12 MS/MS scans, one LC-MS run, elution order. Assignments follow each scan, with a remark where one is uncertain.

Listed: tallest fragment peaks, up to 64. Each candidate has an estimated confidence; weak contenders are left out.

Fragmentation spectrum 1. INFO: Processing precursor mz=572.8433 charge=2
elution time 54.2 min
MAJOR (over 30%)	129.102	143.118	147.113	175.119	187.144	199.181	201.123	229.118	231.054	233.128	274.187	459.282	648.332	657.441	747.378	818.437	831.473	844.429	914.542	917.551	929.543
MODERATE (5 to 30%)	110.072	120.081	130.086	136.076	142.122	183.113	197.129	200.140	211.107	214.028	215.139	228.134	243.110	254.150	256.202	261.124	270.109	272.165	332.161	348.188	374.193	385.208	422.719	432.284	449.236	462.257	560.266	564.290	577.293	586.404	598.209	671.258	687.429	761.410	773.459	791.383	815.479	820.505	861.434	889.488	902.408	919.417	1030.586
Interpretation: ITGVNQVTALK isolated at M+1
Estimated confidence: high
PTMs: none
Theoretical neutral mass: 1142.6659 Da
Backbone bonds with an ion: 6 of 10
Observed mass: 1143.672 Da (M+1 peak)
Residues the ladder does not order: N5-V7, T8-L10
Ions assigned:
  129.102 y1-H2O
  130.086 y1-NH3
  147.113 y1
  187.144 a2
  197.129 b2-H2O
  215.139 b2
  254.150 b3-H2O
  272.165 b3
  432.284 y4
  773.459 y7
  929.543 y9
  1030.586 y10

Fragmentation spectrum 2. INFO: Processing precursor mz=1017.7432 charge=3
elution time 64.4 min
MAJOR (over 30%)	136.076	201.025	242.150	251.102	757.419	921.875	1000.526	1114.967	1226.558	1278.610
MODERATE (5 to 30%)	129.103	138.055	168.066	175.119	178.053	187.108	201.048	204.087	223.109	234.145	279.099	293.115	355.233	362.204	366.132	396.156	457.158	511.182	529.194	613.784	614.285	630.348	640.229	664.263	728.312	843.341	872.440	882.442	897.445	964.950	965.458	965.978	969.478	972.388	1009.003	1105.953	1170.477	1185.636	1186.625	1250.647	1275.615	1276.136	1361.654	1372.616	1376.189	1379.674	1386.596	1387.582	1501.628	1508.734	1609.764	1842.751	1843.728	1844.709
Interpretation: YSYDYEPSTTPEDDC[+57.0215]PC[+57.0215]SGGSSGAYKR isolated at M+2
Estimated confidence: high
PTMs: carbamidomethylation on C15 and carbamidomethylation on C17
Theoretical neutral mass: 3048.2026 Da
Backbone bonds with an ion: 11 of 26
Observed mass: 3050.208 Da (M+2 peak)
Residues the ladder does not order: Y1-S2, Y3-D4, Y5-E6, P7-T9, P11-D13, P16-C17, G19-K26
Ions assigned:
  136.076 Imm-Y
  175.119 y1
  223.109 a2
  251.102 b2
  279.099 int(YD)
  293.115 int(YE)
  366.132 int(SYD)
  396.156 b3-H2O
  457.158 int(PEDD)
  511.182 b4-H2O
  529.194 b4
  613.784 y12 2+
  614.285 y12 2+ M+1
  882.442 y9
  921.875 y17 2+
  969.478 y10
  972.388 y18 2+
  1105.953 y21-H2O 2+
  1114.967 y21 2+
  1170.477 y22-H2O 2+
  1226.558 y12
  1386.596 y13
  1501.628 y14
  1842.751 y17

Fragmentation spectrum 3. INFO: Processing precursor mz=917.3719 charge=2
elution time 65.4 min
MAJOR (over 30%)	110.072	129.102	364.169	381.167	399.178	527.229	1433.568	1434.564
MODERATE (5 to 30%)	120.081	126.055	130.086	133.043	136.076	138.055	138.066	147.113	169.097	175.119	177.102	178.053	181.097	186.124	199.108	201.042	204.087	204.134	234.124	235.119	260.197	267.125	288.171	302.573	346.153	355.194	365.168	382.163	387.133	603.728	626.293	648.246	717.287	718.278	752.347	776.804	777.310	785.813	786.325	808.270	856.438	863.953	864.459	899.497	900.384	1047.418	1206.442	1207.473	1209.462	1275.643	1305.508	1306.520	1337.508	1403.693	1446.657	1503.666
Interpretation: NFHPEC[+57.0215]FNC[+57.0215]VYC[+57.0215]GK isolated at M+2
Estimated confidence: very high
PTMs: carbamidomethylation on C6, carbamidomethylation on C9 and carbamidomethylation on C12
Theoretical neutral mass: 1830.7276 Da
Backbone bonds with an ion: 10 of 13
Observed mass: 1832.729 Da (M+2 peak)
Residues the ladder does not order: N1-F2, P4-E5, C6-F7
Ions assigned:
  110.072 Imm-H
  120.081 Imm-F
  129.102 y1-H2O
  130.086 y1-NH3
  133.043 Imm-C(cam)
  136.076 Imm-Y
  147.113 y1
  186.124 y2-H2O
  204.134 y2
  234.124 a2
  235.119 int(HP)
  346.153 y3-H2O
  364.169 y3
  381.167 b3-H2O
  387.133 int(PEC[+57.0215])
  399.178 b3
  527.229 y4
  603.728 b9 2+
  626.293 y5
  648.246 int(PEC[+57.0215]FN)
  717.287 y11 2+
  776.804 y12-H2O 2+
  777.310 y12-NH3 2+
  785.813 y12 2+
  786.325 y6
  808.270 int(PEC[+57.0215]FNC[+57.0215])
  900.384 y7
  1206.442 b9
  1207.473 y9
  1305.508 b10
  1306.520 b10 M+1
  1433.568 y11
  1434.564 y11 M+1

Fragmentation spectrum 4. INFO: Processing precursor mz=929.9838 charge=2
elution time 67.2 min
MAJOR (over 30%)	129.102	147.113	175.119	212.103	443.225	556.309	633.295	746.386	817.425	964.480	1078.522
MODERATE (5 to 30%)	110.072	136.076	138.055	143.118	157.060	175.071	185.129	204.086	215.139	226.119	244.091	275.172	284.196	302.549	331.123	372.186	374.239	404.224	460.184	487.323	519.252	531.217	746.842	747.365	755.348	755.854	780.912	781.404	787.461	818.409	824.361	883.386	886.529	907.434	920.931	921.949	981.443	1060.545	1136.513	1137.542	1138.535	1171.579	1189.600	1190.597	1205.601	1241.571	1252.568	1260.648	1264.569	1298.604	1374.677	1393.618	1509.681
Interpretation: ALVAENAEETQAAQTAIK isolated at M+1
Estimated confidence: high
PTMs: none
Theoretical neutral mass: 1856.9480 Da
Backbone bonds with an ion: 8 of 17
Observed mass: 1857.953 Da (M+1 peak)
Residues the ladder does not order: A1-L2, A4-E5, E9-A13, Q14-I17
Ions assigned:
  129.102 y1-H2O
  147.113 y1
  185.129 b2
  284.196 b3
  1060.545 y10
  1138.535 b11-H2O
  1171.579 y11-H2O
  1189.600 y11
  1190.597 y11 M+1
  1260.648 y12
  1298.604 b13
  1374.677 y13

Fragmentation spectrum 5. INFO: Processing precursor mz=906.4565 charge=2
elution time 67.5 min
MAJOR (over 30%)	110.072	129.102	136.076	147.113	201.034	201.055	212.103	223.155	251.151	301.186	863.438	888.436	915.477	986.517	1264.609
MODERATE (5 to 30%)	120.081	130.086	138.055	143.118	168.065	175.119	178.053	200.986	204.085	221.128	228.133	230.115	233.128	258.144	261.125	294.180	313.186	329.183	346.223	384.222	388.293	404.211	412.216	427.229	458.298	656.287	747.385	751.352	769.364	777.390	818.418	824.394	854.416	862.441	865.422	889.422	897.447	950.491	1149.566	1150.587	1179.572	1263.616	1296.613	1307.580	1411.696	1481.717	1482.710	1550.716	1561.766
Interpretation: ATGVAFNYAPGEEDKLK isolated at M+2
Estimated confidence: very high
PTMs: none
Theoretical neutral mass: 1808.8945 Da
Backbone bonds with an ion: 11 of 16
Observed mass: 1810.898 Da (M+2 peak)
Residues the ladder does not order: A1-G3, A5-F6, G11-E13
Ions assigned:
  120.081 Imm-F
  129.102 y1-H2O
  130.086 y1-NH3
  136.076 Imm-Y
  147.113 y1
  212.103 b3-H2O
  228.133 int(GVA)
  230.115 b3
  258.144 int(TGV)
  301.186 a4
  329.183 b4
  388.293 y3
  656.287 int(PGEEDK)
  818.418 y7
  824.394 b8
  915.477 y8
  986.517 y9
  1149.566 y10
  1263.616 y11
  1264.609 y11 M+1
  1307.580 b13
  1481.717 y13
  1482.710 y13 M+1
  1550.716 b15

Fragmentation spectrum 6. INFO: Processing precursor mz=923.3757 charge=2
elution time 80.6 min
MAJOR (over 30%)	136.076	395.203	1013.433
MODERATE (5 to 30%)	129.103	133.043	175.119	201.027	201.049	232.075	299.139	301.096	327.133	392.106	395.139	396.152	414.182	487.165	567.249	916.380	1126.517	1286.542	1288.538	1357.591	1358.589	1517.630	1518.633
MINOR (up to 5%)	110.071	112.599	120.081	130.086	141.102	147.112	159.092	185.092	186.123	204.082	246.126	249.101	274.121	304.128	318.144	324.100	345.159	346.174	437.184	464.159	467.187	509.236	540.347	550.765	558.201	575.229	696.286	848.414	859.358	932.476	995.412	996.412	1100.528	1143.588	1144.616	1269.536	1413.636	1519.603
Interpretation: YYC[+57.0215]AC[+57.0215]LPGYEGDGYR isolated at M+2
Estimated confidence: very high
PTMs: carbamidomethylation on C3 and carbamidomethylation on C5
Theoretical neutral mass: 1842.7342 Da
Backbone bonds with an ion: 11 of 14
Observed mass: 1844.737 Da (M+2 peak)
Residues the ladder does not order: G11-D12, G13-Y14
Ions assigned:
  133.043 Imm-C(cam)
  136.076 Imm-Y
  175.119 y1
  204.082 int(C[+57.0215]A-CO)
  232.075 int(C[+57.0215]A)
  246.126 int(C[+57.0215]L-CO)
  274.121 int(C[+57.0215]L)
  299.139 a2
  318.144 int(PGY)
  324.100 int(YC[+57.0215])
  327.133 b2
  345.159 int(AC[+57.0215]L)
  392.106 int(C[+57.0215]AC[+57.0215])
  395.139 int(YC[+57.0215]A)
  395.203 y3
  487.165 b3
  558.201 b4
  567.249 y5
  696.286 y6
  859.358 y7
  916.380 y8
  995.412 y9-H2O
  996.412 y9-NH3
  1013.433 y9
  1126.517 y10
  1269.536 y11-NH3
  1286.542 y11
  1357.591 y12
  1358.589 y12 M+1
  1517.630 y13
  1518.633 y13 M+1

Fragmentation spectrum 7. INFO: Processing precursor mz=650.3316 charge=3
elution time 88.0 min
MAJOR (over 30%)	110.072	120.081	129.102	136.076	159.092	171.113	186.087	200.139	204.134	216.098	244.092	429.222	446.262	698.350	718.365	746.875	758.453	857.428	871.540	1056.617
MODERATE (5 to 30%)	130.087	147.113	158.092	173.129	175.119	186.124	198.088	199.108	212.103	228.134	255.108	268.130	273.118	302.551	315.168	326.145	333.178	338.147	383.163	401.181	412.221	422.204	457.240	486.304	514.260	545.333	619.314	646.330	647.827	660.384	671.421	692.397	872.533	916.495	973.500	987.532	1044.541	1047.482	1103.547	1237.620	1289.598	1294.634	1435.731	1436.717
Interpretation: [+57.0215]-AGTNLPTSYASHFVLEGK
Estimated confidence: moderate
Observed mass: 1947.973 Da
Ions assigned:
  110.072 Imm-H
  120.081 Imm-F
  129.102 y1-H2O
  130.087 y1-NH3
  136.076 Imm-Y
  147.113 y1
  158.092 a2
  186.087 b2
  186.124 y2-H2O
  204.134 y2
  255.108 int(GTN-H2O)
  273.118 int(GTN)
  315.168 y3-H2O
  333.178 y3
  383.163 b4-H2O
  401.181 b4
  446.262 y4
  514.260 b5
  545.333 y5
  619.314 y11 2+
  692.397 y6
  718.365 y13 2+
  916.495 y8
  987.532 y9
  1237.620 y11
  1435.731 y13

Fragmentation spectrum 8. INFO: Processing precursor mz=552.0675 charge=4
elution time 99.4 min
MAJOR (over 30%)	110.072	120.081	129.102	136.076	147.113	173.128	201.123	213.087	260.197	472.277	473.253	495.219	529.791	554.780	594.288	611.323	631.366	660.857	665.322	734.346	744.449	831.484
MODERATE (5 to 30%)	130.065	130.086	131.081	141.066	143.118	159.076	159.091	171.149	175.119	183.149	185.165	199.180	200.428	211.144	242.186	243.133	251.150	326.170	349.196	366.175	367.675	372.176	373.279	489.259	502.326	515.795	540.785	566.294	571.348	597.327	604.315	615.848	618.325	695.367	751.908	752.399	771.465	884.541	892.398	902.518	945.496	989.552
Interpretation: LPETVRPQHYVLSLVPDLK isolated at M+1
Estimated confidence: very high
PTMs: none
Theoretical neutral mass: 2203.2365 Da
Backbone bonds with an ion: 9 of 18
Observed mass: 2204.241 Da (M+1 peak)
Residues the ladder does not order: L1-P2, E3-H9, S13-L14, P16-D17
Ions assigned:
  110.072 Imm-H
  129.102 y1-H2O
  130.086 y1-NH3
  136.076 Imm-Y
  147.113 y1
  183.149 a2
  211.144 b2
  242.186 y2-H2O
  260.197 y2
  326.170 int(PDL)
  472.277 y4
  529.791 b9 2+
  571.348 y5
  611.323 b10 2+
  660.857 b11 2+
  751.908 b13-H2O 2+
  752.399 b13-NH3 2+
  771.465 y7
  884.541 y8

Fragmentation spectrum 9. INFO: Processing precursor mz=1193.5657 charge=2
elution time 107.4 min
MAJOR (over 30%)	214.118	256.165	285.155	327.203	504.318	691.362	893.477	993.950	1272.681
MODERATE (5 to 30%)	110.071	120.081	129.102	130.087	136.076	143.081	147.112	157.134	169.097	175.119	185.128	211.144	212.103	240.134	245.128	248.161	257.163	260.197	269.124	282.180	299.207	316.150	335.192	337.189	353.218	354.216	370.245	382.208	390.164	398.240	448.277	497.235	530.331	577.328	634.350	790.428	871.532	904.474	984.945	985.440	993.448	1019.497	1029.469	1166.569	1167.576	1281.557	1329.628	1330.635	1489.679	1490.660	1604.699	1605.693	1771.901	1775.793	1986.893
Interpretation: LAAAAPN[+0.9840]GIDC[+57.0215]YFDNVGGELSTK isolated at M+2
Estimated confidence: high
PTMs: deamidation on N7 and carbamidomethylation on C11
Theoretical neutral mass: 2383.1002 Da
Backbone bonds with an ion: 18 of 22
Observed mass: 2385.117 Da (M+2 peak)
Residues the ladder does not order: L1-A2, P6-I9
Ions assigned:
  120.081 Imm-F
  129.102 y1-H2O
  130.087 y1-NH3
  136.076 Imm-Y
  143.081 int(AA)
  147.112 y1
  157.134 a2
  169.097 int(AP)
  185.128 b2
  214.118 int(NV)
  240.134 int(AAP)
  248.161 y2
  256.165 b3
  285.155 int(AAAA)
  299.207 a4
  327.203 b4
  335.192 y3
  370.245 a5
  398.240 b5
  448.277 y4
  577.328 y5
  634.350 y6
  691.362 y7
  790.428 y8
  904.474 y9
  984.945 y18-H2O 2+
  985.440 y18-NH3 2+
  993.950 y18 2+
  1019.497 y10
  1029.469 y19 2+
  1166.569 y11
  1167.576 y11 M+1
  1329.628 y12
  1330.635 y12 M+1
  1489.679 y13
  1604.699 y14
  1605.693 y14 M+1
  1986.893 y18

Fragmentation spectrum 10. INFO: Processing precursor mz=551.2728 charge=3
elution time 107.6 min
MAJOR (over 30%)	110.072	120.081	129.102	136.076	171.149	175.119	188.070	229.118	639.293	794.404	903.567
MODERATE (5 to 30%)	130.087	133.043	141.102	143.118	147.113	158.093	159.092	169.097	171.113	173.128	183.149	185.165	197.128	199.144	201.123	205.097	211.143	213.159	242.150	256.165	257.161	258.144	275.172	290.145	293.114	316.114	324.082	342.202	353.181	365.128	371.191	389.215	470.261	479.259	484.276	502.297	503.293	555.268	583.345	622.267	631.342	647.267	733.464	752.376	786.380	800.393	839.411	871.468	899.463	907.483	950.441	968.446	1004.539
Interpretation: EADYPAPLYELVDR isolated at M+1
Estimated confidence: very high
PTMs: none
Theoretical neutral mass: 1649.7937 Da
Backbone bonds with an ion: 9 of 13
Observed mass: 1650.797 Da (M+1 peak)
Residues the ladder does not order: E1-D3, Y4-A6
Ions assigned:
  136.076 Imm-Y
  158.093 y1-NH3
  175.119 y1
  290.145 y2
  316.114 b3
  342.202 int(ELV)
  389.215 y3
  502.297 y4
  631.342 y5
  647.267 b6
  752.376 y13-H2O 2+
  794.404 y6
  907.483 y7
  1004.539 y8

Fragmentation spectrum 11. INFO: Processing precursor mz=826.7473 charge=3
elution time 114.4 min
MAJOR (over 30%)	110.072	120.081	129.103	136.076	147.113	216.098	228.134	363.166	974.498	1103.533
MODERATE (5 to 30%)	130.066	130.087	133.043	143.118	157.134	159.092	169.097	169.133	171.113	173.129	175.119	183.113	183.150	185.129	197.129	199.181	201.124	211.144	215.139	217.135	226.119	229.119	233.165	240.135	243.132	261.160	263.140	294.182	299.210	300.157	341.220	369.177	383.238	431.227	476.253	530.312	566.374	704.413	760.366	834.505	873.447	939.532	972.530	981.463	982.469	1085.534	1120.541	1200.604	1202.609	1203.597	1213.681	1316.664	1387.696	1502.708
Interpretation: TNFLLEGTVDANVETIDDFHVK isolated at M+1
Estimated confidence: very high
PTMs: none
Theoretical neutral mass: 2476.2122 Da
Backbone bonds with an ion: 14 of 21
Observed mass: 2477.220 Da (M+1 peak)
Residues the ladder does not order: T1-N2, L5-V9, H20-V21
Ions assigned:
  110.072 Imm-H
  120.081 Imm-F
  129.103 y1-H2O
  130.087 y1-NH3
  147.113 y1
  216.098 b2
  300.157 int(LEG)
  363.166 b3
  383.238 y3
  476.253 b4
  530.312 y4
  760.366 y6
  873.447 y7
  974.498 y8
  1085.534 y9-H2O
  1103.533 y9
  1202.609 y10
  1316.664 y11
  1387.696 y12
  1502.708 y13

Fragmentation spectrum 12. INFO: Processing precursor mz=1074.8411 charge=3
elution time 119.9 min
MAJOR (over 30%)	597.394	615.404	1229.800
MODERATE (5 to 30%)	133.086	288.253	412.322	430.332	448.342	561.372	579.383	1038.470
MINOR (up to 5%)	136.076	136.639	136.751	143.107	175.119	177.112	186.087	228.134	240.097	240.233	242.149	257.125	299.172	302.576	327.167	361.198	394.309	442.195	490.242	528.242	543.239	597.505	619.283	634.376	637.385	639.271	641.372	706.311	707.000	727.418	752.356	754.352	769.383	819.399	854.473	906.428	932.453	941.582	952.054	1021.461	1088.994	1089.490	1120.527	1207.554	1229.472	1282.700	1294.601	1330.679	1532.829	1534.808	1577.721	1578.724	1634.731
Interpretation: IQINDNALYTPGTGEGPWSSVDSLSEEWR isolated at M+1
Estimated confidence: very high
PTMs: none
Theoretical neutral mass: 3220.4949 Da
Backbone bonds with an ion: 17 of 28
Observed mass: 3221.501 Da (M+1 peak)
Residues the ladder does not order: I1-Q2, I3-A7, L8-Y9, P11-E15, P17-W18
Ions assigned:
  136.076 Imm-Y
  175.119 y1
  242.149 b2
  361.198 y2
  490.242 y3
  619.283 y4
  706.311 y5
  752.356 b7-NH3
  769.383 b7
  819.399 y6
  906.428 y7
  1021.461 y8
  1038.470 y19 2+
  1088.994 y20 2+
  1089.490 y20 2+ M+1
  1120.527 y9
  1207.554 y10
  1294.601 y11
  1577.721 y13
  1578.724 y13 M+1
  1634.731 y14

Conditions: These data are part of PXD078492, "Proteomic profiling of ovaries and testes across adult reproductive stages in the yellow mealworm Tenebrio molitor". This sample is of Tenebrio molitor origin. The sample: material: ovary; time: 1 days post-eclosion. The protease here was trypsin. Instrument and fragmentation method: Q Exactive HF, HCD.